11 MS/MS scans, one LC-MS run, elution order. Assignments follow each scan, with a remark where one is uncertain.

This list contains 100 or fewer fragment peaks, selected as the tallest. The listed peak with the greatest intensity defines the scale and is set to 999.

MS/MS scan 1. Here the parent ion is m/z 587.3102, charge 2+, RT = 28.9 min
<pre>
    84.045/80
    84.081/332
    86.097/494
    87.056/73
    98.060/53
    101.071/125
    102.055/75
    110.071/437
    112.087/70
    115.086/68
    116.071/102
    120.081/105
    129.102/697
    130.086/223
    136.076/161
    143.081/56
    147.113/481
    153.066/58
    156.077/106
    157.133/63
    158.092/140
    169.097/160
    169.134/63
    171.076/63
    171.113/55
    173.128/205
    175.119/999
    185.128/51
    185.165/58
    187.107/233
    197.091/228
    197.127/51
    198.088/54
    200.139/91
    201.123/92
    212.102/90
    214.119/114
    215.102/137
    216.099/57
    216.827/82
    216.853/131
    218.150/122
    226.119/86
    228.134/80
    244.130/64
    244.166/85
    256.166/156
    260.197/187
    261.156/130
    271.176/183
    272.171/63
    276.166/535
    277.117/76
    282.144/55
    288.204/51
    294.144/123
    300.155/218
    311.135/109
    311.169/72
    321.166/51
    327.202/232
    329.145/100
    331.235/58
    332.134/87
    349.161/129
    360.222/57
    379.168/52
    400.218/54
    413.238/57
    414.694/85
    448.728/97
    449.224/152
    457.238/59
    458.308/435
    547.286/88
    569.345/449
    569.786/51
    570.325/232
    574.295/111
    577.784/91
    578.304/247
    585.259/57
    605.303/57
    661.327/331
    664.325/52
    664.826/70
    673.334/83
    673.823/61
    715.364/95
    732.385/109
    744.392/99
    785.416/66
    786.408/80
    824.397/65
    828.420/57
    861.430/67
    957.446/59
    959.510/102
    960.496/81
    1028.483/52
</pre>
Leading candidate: [+42.0106]-TANLDKEVNK
Reliability: 80%
Other candidates: n/a
Fragment matches: y1 at 147.113, y2 at 261.156, y3 at 360.222, y6 at 732.385, y8 at 959.510, b2 at 215.102, b3 at 329.145, b8 2+ at 457.238, y1-H2O at 129.102, y1-NH3 at 130.086, y2-NH3 at 244.130, y6-NH3 at 715.364, b2-H2O at 197.091, b3-H2O at 311.135, b8-NH3 2+ at 448.728, a1 at 116.071, a2 at 187.107, parent-H2O 2+ at 578.304, immonium E-H2O at 84.045, immonium K-NH3 at 84.081, immonium L/I at 86.097, immonium N at 87.056, immonium E at 102.055

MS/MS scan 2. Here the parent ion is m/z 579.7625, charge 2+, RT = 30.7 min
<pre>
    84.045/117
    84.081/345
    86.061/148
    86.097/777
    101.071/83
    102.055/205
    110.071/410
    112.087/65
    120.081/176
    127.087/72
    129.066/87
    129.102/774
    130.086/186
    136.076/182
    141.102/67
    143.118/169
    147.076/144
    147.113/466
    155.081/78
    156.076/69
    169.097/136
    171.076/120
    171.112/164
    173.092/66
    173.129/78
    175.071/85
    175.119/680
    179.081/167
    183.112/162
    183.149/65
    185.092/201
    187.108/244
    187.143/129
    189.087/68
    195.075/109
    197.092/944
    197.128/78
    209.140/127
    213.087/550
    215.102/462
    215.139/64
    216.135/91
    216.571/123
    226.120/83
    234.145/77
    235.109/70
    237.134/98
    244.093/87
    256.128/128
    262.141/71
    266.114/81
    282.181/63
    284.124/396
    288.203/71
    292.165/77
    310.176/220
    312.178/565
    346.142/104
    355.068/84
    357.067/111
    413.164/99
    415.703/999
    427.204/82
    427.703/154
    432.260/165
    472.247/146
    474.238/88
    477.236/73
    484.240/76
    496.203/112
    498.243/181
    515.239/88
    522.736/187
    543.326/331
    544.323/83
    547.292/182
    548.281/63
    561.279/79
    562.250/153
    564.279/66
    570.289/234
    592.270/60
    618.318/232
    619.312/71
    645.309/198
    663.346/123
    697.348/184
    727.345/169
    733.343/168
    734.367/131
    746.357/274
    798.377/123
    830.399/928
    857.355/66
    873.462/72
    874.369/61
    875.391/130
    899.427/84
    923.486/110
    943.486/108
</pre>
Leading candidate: unknown

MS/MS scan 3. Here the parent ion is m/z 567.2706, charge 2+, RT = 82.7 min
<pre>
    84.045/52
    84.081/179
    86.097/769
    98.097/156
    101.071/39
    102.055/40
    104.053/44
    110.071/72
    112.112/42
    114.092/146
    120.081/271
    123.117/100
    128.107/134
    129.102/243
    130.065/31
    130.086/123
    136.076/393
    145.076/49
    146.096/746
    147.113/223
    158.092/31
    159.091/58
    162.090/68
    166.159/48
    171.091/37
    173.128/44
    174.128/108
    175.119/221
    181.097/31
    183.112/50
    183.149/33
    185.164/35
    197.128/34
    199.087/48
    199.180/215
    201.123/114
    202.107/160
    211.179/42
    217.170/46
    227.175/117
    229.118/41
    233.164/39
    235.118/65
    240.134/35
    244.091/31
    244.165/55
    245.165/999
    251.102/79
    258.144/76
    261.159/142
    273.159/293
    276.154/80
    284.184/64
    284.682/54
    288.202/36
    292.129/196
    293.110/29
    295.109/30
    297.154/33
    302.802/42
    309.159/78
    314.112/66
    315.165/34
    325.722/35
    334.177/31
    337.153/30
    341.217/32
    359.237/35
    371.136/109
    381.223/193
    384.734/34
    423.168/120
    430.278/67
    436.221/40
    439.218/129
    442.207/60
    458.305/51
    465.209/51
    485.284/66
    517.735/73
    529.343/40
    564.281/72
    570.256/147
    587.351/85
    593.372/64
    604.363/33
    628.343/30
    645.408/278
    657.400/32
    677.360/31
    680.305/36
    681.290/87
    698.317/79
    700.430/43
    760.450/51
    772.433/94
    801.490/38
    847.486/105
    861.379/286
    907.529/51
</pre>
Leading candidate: [+26.0157]-VFYQMYEK
Reliability: 85%
Other candidates: n/a
Fragment matches: y1 at 147.113, y2 at 276.154, y3 at 439.218, y4 at 570.256, y5 at 698.317, y6 at 861.379, b2 at 273.159, b3 at 436.221, b4 at 564.281, y1-H2O at 129.102, y1-NH3 at 130.086, y2-H2O at 258.144, y5-H2O at 680.305, y5-NH3 at 681.290, a1 at 98.097, a2 at 245.165, internal-YQM at 423.168, immonium E-H2O at 84.045, immonium K-NH3 at 84.081, immonium Q at 101.071, immonium E at 102.055, immonium M at 104.053, immonium F at 120.081, immonium Y at 136.076

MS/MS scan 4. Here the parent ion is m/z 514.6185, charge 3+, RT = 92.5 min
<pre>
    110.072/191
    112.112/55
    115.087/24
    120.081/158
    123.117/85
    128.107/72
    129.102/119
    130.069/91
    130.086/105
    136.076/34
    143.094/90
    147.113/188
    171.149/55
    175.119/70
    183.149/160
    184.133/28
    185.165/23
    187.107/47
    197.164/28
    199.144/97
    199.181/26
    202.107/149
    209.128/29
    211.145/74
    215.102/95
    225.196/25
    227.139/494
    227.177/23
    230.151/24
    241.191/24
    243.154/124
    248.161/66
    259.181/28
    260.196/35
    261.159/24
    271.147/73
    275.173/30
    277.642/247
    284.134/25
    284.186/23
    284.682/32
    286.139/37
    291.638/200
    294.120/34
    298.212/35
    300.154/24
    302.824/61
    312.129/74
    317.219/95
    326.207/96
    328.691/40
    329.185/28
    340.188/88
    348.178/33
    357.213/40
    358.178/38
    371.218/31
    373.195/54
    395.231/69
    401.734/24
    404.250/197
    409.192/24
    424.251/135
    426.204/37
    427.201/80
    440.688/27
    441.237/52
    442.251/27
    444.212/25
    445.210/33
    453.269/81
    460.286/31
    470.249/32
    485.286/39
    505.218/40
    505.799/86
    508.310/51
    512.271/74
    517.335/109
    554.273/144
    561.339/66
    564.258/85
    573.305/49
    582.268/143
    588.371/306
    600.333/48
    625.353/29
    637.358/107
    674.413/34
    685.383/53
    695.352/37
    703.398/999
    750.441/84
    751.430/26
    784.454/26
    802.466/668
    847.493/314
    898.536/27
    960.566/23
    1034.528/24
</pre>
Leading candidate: [+26.0157]-IMSSHLPIELFTK
Reliability: 90%
Other candidates: n/a
Fragment matches: y1 at 147.113, y2 at 248.161, y3 at 395.231, y4 at 508.310, y5 at 637.358, y6 at 750.441, y7 at 847.493, y7 2+ at 424.251, y8 at 960.566, b2 at 271.147, b3 at 358.178, b4 at 445.210, b5 at 582.268, b5 2+ at 291.638, b6 at 695.352, b6 2+ at 348.178, b9 at 1034.528, y1-H2O at 129.102, y1-NH3 at 130.086, y2-H2O at 230.151, b4-H2O at 427.201, b5-H2O at 564.258, a1 at 112.112, a2 at 243.154, a5 at 554.273, internal-SSH-H2O at 294.120, internal-SSH at 312.129, internal-PIE at 340.188, internal-LPIE at 453.269, immonium H at 110.072, immonium F at 120.081

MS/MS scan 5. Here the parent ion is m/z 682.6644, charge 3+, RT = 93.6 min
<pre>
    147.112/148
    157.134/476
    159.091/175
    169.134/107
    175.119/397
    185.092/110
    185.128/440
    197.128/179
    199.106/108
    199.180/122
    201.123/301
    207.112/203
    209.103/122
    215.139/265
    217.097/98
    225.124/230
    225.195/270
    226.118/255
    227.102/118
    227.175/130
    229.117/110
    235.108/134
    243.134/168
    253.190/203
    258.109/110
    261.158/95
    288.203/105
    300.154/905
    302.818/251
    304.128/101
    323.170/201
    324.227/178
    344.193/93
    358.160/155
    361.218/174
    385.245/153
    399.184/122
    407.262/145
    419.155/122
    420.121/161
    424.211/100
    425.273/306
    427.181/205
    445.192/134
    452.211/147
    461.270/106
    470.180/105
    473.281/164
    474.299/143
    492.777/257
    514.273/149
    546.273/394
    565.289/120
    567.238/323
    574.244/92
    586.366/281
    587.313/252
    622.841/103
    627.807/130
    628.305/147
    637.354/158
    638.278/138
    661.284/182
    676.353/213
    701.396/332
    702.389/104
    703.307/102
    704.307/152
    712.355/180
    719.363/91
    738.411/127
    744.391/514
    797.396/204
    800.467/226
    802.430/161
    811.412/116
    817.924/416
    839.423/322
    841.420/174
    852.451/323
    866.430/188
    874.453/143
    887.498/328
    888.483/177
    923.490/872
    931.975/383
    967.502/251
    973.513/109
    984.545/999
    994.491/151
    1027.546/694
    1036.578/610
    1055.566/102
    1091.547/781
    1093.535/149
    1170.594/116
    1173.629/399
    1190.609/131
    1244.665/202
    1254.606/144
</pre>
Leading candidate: [+42.0106]-LSDSFSLYPQFM[+15.9949]FHLR
Reliability: 75%
Other candidates: [+42.0106]-LSDSFSLYPQFMFH[+15.9949]LR (10%)
Fragment matches (top candidate): y1 at 175.119, y2 at 288.203, y5 at 719.363, y6 at 866.430, y7 at 994.491, y8 at 1091.547, y8 2+ at 546.273, y9 at 1254.606, y9 2+ at 627.807, b2 at 243.134, b3 at 358.160, b4 at 445.192, y6-CH4SO at 802.430, y8-CH4SO at 1027.546, y8-CH4SO 2+ at 514.273, y9-CH4SO at 1190.609, b2-H2O at 225.124, b4-H2O at 427.181, b5-H2O at 574.244, b6-H2O at 661.284, a2 at 215.139, y9 2+ isotope at 628.305

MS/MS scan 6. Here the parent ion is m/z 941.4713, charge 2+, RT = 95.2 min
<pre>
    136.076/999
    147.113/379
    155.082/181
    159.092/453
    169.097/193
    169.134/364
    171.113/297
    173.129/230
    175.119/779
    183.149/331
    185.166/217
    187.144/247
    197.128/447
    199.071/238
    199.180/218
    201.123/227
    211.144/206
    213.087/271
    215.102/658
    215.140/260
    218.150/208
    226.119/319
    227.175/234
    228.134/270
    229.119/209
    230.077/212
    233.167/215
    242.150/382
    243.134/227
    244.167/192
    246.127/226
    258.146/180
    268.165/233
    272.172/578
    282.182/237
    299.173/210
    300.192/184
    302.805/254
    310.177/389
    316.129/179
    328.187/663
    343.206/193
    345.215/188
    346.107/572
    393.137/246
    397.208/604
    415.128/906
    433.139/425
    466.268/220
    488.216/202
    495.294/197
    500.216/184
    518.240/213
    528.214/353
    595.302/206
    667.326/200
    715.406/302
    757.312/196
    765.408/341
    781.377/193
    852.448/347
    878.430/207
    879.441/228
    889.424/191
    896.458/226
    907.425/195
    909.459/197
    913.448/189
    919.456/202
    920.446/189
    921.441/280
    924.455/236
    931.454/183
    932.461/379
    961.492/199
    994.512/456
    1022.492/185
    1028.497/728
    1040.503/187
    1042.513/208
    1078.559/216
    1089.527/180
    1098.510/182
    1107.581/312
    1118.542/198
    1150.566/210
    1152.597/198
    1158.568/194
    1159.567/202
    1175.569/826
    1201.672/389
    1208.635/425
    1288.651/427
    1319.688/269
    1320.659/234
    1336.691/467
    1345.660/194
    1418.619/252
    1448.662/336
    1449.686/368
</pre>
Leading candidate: [+26.0157]-DGM[+15.9949]SLQTLTQGLETFAK
Reliability: 90%
Other candidates: n/a
Fragment matches: y1 at 147.113, y2 at 218.150, y4 at 466.268, y5 at 595.302, y7 at 765.408, y9 at 994.512, y11 at 1208.635, y12 at 1336.691, b2 at 199.071, b3 at 346.107, b4 at 433.139, y2-NH3 at 201.123, y12-NH3 at 1319.688, b4-H2O at 415.128, b5-H2O at 528.214, b7-H2O at 757.312, parent-H2O 2+ at 932.461, internal-QGL at 299.173

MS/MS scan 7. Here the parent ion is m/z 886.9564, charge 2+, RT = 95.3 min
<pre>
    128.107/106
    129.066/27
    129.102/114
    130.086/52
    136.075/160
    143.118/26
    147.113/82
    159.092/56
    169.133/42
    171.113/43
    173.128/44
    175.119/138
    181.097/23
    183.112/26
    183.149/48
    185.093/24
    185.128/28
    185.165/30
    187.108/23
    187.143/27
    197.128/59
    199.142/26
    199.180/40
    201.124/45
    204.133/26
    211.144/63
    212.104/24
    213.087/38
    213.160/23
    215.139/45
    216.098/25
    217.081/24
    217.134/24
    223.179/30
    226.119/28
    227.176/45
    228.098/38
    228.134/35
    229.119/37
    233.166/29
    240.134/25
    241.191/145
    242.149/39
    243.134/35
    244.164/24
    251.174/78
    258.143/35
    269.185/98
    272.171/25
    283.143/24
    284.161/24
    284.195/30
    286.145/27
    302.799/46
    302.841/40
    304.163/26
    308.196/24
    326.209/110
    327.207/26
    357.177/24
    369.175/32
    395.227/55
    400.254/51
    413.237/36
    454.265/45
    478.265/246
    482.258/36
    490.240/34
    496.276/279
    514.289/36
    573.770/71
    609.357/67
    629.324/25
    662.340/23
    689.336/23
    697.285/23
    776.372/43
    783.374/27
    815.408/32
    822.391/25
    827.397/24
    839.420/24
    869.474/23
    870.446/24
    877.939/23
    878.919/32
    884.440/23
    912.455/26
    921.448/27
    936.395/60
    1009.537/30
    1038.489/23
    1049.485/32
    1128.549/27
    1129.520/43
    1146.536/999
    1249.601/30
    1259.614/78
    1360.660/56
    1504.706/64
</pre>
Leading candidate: [+42.0106]-LLGSTIPLC[+57.0215]SAQWER
Reliability: 80%
Other candidates: n/a
Fragment matches: y1 at 175.119, y2 at 304.163, y3 at 490.240, y5 at 689.336, y6 at 776.372, y7 at 936.395, y8 at 1049.485, y9 at 1146.536, y9 2+ at 573.770, y10 at 1259.614, y11 at 1360.660, y13 at 1504.706, b2 at 269.185, b3 at 326.209, b4 at 413.237, b5 at 514.289, y9-NH3 at 1129.520, b2-H2O at 251.174, b3-H2O at 308.196, b4-H2O at 395.227, b5-H2O at 496.276, b6-H2O at 609.357, a1 at 128.107, a2 at 241.191, parent-H2O 2+ at 877.939, internal-LG-CO at 143.118, internal-LG at 171.113, internal-IP-CO at 183.149, internal-TI-CO at 187.143, internal-TI-H2O at 197.128, internal-IP at 211.144, internal-TI at 215.139, internal-LGS-H2O at 240.134, internal-LGS at 258.143, immonium W at 159.092

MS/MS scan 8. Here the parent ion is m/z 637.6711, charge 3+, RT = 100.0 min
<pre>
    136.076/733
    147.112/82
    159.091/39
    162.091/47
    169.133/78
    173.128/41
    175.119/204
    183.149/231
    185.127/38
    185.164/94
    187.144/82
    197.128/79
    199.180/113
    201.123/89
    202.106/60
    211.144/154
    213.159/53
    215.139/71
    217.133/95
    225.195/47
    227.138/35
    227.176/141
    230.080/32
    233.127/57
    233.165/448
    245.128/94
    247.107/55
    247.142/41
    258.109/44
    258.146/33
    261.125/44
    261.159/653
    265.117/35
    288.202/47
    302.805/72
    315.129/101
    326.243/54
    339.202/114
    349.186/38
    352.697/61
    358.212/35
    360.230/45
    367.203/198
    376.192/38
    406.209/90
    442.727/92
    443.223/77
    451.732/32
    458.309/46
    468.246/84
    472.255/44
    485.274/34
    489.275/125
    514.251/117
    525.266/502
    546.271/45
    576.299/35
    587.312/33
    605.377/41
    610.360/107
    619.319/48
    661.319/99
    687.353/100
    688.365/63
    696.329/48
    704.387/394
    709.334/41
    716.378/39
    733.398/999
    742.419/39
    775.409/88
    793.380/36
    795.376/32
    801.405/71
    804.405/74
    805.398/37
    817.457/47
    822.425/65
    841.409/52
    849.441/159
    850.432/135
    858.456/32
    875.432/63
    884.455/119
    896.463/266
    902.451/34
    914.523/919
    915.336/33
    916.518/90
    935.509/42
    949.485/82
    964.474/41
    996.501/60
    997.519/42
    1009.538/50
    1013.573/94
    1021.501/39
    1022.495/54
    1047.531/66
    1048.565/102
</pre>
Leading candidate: [+26.0157]-LAQEGIYTLYPFINSR
Reliability: 90%
Other candidates: n/a
Fragment matches: y1 at 175.119, y3 at 376.192, y4 at 489.275, y6 at 733.398, y6 2+ at 367.203, y7 at 896.463, y8 at 1009.538, b2 at 211.144, b3 at 339.202, b4 at 468.246, b5 at 525.266, b7 at 801.405, b8 at 902.451, y2-NH3 at 245.128, y4-NH3 at 472.255, y5-NH3 at 619.319, y6-NH3 at 716.378, b8-H2O at 884.455, a2 at 183.149, internal-QEG at 315.129, internal-PFI at 358.212, immonium Y at 136.076

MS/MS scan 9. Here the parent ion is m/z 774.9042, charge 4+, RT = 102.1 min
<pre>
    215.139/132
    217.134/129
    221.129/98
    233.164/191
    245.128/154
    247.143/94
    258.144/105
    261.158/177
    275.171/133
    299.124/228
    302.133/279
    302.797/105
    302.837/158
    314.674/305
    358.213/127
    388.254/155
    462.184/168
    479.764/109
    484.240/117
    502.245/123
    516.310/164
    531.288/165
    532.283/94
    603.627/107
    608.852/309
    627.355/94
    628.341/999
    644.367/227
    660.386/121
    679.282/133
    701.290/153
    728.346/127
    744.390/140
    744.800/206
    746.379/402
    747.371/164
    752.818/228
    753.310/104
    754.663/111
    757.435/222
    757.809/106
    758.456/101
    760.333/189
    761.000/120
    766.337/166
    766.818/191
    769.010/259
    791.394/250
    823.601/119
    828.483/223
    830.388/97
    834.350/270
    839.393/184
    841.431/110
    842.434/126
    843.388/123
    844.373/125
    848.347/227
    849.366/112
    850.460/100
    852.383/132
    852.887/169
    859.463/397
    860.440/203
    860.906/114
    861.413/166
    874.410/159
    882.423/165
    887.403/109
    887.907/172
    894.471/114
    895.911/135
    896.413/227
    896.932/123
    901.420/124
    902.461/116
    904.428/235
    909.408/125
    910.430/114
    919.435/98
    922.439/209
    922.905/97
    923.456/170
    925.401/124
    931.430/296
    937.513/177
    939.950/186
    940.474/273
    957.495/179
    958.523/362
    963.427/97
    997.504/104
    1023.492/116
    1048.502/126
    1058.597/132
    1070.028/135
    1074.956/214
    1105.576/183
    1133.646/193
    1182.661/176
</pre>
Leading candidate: TAELSPFIVFIAPTDQGTQTEALQQLQK and a sodium ion in place of a proton (+21.982 Da), position not fixed by the fragments
Reliability: 90%
Other candidates: n/a
Fragment matches: y2 at 275.171, y3 at 388.254, y4 at 516.310, y5 at 644.367, y7 at 828.483, y9 at 1058.597, y16 2+ at 904.428, y17 2+ at 939.950, y19 2+ at 1070.028, b3 at 302.133, b5 at 502.245, b7 at 746.379, b8 at 859.463, b9 at 958.523, b10 at 1105.576, y2-NH3 at 258.144, y5-NH3 at 627.355, y16-NH3 2+ at 895.911, y17-NH3 2+ at 931.430, b5-H2O at 484.240, b7-H2O at 728.346, b8-H2O at 841.431, internal-PFI at 358.213, y16-NH3 2+ isotope at 896.413

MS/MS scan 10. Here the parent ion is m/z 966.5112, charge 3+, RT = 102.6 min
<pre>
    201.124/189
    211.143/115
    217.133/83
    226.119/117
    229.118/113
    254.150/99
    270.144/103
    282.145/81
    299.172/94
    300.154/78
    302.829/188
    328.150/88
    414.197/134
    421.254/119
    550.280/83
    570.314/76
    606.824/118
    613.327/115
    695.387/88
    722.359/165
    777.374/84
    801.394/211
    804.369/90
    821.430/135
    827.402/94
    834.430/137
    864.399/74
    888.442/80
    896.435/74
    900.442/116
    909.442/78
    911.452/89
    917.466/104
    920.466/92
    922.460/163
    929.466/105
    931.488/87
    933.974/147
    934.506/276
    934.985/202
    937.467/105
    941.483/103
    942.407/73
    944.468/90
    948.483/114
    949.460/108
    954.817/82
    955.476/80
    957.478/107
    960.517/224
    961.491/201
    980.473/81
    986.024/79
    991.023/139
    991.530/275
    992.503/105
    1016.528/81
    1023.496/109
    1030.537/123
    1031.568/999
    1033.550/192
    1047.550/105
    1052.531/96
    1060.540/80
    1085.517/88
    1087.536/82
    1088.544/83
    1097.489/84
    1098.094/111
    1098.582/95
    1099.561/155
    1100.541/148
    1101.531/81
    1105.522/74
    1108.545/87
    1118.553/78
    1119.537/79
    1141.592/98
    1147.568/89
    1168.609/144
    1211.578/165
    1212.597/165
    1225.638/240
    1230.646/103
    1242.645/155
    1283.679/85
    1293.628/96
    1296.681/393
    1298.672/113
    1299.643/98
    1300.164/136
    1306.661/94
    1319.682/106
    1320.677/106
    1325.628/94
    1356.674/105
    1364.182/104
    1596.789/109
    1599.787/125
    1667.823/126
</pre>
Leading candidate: [+42.0106]-KQDTTSTIISIASNVAGHPLVWDFVR
Reliability: 80%
Other candidates: n/a
Fragment matches: y3 at 421.254, y5 at 722.359, y6 at 821.430, y7 at 934.506, y8 at 1031.568, y9 at 1168.609, y10 at 1225.638, y10 2+ at 613.327, y11 at 1296.681, y14 at 1596.789, y15 at 1667.823, y15 2+ at 834.430, y18 2+ at 991.023, y20 2+ at 1098.094, y21 2+ at 1141.592, y23 2+ at 1242.645, y24 2+ at 1300.164, y25 2+ at 1364.182, b2 at 299.172, b3 at 414.197, b7 at 804.369, b8 at 917.466, b9 at 1030.537, b11 at 1230.646, b18 2+ at 933.974, b2-NH3 at 282.145, b8-NH3 at 900.442, b10-H2O at 1099.561, b10-NH3 at 1100.541, b10-H2O 2+ at 550.280, b11-H2O 2+ at 606.824, b12-H2O at 1283.679, parent-H2O 3+ at 960.517, internal-IS at 201.124, internal-PL at 211.143, y18 2+ isotope at 991.530

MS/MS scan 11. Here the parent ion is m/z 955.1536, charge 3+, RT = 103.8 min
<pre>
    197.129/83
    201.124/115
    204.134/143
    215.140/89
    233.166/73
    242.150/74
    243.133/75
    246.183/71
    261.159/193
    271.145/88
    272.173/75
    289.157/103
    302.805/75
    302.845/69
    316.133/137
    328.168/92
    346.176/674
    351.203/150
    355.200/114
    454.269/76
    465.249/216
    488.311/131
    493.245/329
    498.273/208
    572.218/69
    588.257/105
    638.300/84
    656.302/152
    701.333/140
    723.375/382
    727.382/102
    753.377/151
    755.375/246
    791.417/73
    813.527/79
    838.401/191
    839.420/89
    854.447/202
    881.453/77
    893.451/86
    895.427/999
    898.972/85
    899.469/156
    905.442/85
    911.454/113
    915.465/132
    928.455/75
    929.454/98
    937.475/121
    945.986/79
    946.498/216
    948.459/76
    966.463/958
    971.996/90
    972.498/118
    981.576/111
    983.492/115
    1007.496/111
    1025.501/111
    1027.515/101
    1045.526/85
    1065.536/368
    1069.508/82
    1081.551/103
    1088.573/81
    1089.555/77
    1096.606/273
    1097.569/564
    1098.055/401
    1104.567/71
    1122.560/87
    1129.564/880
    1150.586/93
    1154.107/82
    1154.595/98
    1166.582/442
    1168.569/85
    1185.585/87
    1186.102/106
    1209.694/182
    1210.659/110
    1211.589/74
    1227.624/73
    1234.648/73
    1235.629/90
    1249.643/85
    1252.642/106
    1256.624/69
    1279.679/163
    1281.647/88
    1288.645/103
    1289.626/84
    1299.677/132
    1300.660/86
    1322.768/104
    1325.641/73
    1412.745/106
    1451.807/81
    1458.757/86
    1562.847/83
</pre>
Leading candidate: [+42.0106]-VFGFLPAM[+15.9949]IGGQEGPAPTRFEDLEVK
Reliability: 35%
Other candidates: n/a
Fragment matches: y2 at 246.183, y4 at 488.311, y13 at 1458.757, y17 2+ at 915.465, y18 2+ at 971.996, y19 2+ at 1045.526, y21 2+ at 1129.564, y22 2+ at 1186.102, b2 at 289.157, b3 at 346.176, b4 at 493.245, y21-CH4SO 2+ at 1097.569, y22-CH4SO 2+ at 1154.107, b2-H2O at 271.145, b3-H2O at 328.168, b21-NH3 2+ at 1122.560, a2 at 261.159, a4 at 465.249, y18 2+ isotope at 972.498

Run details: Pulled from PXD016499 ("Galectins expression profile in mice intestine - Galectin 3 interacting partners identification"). The biological material was derived from Mus musculus. Conditions of this sample: strain: C57BL/6; material: jejunum enterocytes. Protein digestion was performed with trypsin. Fragmentation by HCD.